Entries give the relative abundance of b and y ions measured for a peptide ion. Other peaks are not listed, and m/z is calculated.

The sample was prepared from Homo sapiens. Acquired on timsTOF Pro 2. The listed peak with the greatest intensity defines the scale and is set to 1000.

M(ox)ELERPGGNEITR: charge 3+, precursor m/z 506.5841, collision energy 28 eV
(276.17,527) <y2>
(389.25,527) <y3>
(390.17,405) <b3>
(422.22,740) <y8^2+>
(500.27,634) <y9^2+>
(518.29,427) <y4>
(519.21,641) <b4>
(564.79,1000) <y10^2+>
(621.33,809) <y11^2+>
(632.34,947) <y5>
(685.85,802) <y12^2+>
(689.36,336) <y6>
(843.43,214) <y8>
(886.41,389) <b8>

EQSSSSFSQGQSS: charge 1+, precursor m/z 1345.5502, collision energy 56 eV
(378.16,700) <y4>
(506.22,471) <y5>
(593.25,1000) <y6>
(740.32,428) <y7>
(753.30,457) <b7>
(827.35,314) <y8>
(840.34,464) <b8>
(914.39,236) <y9>
(968.40,571) <b9>
(1025.42,464) <b10>
(1088.45,350) <y11>
(1153.48,279) <b11>
(1240.51,164) <b12>

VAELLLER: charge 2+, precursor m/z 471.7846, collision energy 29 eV
(300.16,244) <b3>
(304.16,129) <y2>
(413.24,171) <b4>
(417.25,169) <y3>
(526.32,121) <b5>
(530.33,654) <y4>
(643.41,427) <y5>
(772.46,1000) <y6>
(843.49,303) <y7>

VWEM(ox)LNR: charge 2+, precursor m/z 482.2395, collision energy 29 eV
(402.25,425) <y3>
(415.20,308) <b3>
(549.28,322) <y4>
(562.23,685) <b4>
(678.32,1000) <y5>
(864.40,164) <y6>

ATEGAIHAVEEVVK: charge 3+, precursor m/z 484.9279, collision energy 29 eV
(246.18,479) <y2>
(359.16,368) <b4>
(430.19,326) <b5>
(455.75,368) <y8^2+>
(474.29,299) <y4>
(512.30,528) <y9^2+>
(576.32,1000) <y11^2+>
(603.33,431) <y5>
(640.85,694) <y12^2+>
(680.34,319) <b7>
(691.37,500) <y13^2+>
(702.40,319) <y6>
(773.44,521) <y7>
(910.50,528) <y8>
(1023.58,264) <y9>
(1151.64,174) <y11>

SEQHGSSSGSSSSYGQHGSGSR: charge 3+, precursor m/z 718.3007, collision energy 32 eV
(393.19,1000) <y8^2+>
(463.23,453) <y5>
(482.20,292) <b4>
(539.22,435) <b5>
(600.28,230) <y6>
(626.25,373) <b6>
(648.78,342) <y13^2+>
(713.28,808) <b7>
(720.81,472) <y15^2+>
(764.32,603) <y16^2+>
(785.36,447) <y8>
(836.35,541) <y18^2+>
(845.84,603) <b17^2+>
(904.88,404) <y19^2+>
(917.86,93) <b19^2+>
(948.43,348) <y9>

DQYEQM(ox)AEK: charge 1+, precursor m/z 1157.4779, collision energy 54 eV
(407.16,298) <b3>
(494.23,447) <y4>
(622.29,458) <y5>
(751.33,617) <y6>
(811.29,1000) <b6>
(882.33,724) <b7>
(914.39,479) <y7>
(1011.37,532) <b8>
(1042.45,436) <y8>

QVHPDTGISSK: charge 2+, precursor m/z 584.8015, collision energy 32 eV
(234.14,483) <y2>
(365.19,466) <b3>
(491.28,612) <y5>
(592.33,207) <y6>
(707.36,284) <y7>
(735.34,224) <b7>
(804.41,1000) <y8>
(848.43,509) <b8>
(935.46,86) <b9>
(941.47,233) <y9>
(1022.49,405) <b10>